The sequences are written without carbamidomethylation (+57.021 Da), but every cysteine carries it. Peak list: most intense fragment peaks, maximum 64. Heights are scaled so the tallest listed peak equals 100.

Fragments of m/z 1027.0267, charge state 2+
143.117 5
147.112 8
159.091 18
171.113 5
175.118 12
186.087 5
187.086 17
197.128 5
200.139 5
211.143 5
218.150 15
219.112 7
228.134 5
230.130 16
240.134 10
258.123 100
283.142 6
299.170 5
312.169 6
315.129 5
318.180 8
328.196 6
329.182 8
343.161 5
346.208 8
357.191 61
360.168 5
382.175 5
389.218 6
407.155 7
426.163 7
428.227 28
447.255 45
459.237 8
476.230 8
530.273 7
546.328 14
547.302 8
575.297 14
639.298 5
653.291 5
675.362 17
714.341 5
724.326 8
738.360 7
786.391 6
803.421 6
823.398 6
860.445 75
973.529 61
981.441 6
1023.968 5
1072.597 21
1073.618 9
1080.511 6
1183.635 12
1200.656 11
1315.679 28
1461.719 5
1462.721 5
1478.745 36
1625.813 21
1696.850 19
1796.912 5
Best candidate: AWVAFYDQVIGQEVTQAK
Reliability: 0.99
Modifications: none
Precursor mass error: +3.5 ppm
Backbone bonds with an ion: 16 of 17
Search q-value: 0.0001
Protein: DNA methylase N-4/N-6 (Moth_0639, Q2RKS2)
Protein's organism: Moorella thermoacetica
Stretches of unproven order: A1-W2
Peak annotations:
143.117 5 internal VA-CO
147.112 8 y1
159.091 18 immonium W
171.113 5 internal VA
175.118 12 unassigned
186.087 5 internal GQ
187.086 17 unassigned
197.128 5 unassigned
200.139 5 y2-H2O
211.143 5 unassigned
218.150 15 y2
219.112 7 internal AF
228.134 5 internal QV
230.130 16 a2
240.134 10 unassigned
258.123 100 b2
283.142 6 unassigned
299.170 5 internal IGQ
312.169 6 unassigned
315.129 5 internal GQE
318.180 8 internal VAF
328.196 6 y3-H2O
329.182 8 y3-NH3
343.161 5 internal DQV
346.208 8 y3
357.191 61 b3
360.168 5 unassigned
382.175 5 internal AFY
389.218 6 unassigned
407.155 7 internal YDQ
426.163 7 internal FYD
428.227 28 b4
447.255 45 y4
459.237 8 unassigned
476.230 8 unassigned
530.273 7 unassigned
546.328 14 y5
547.302 8 a5
575.297 14 b5
639.298 5 unassigned
653.291 5 unassigned
675.362 17 y6
714.341 5 unassigned
724.326 8 unassigned
738.360 7 b6
786.391 6 y7-NH3
803.421 6 y7
823.398 6 unassigned
860.445 75 y8
973.529 61 y9
981.441 6 b8
1023.968 5 unassigned
1072.597 21 y10
1073.618 9 unassigned
1080.511 6 b9
1183.635 12 y11-NH3
1200.656 11 y11
1315.679 28 y12
1461.719 5 y13-NH3
1462.721 5 y13-NH3 M+1
1478.745 36 y13
1625.813 21 y14
1696.850 19 y15
1796.912 5 unassigned

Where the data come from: The origin of the sample is Moorella thermoacetica ATCC 39073. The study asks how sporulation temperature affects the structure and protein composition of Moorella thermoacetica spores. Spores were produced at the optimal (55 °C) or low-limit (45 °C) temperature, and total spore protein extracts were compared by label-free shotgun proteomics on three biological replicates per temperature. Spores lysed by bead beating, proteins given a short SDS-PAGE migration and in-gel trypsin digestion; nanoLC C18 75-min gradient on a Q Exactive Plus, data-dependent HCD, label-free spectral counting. Conditions of this sample: strain: ATCC 39073; material: spores; treatment: sporulation at 55 °C; medium: meat liver agar; extract: total spore protein extract. Digested with trypsin. Setup: Exactive Plus, HCD.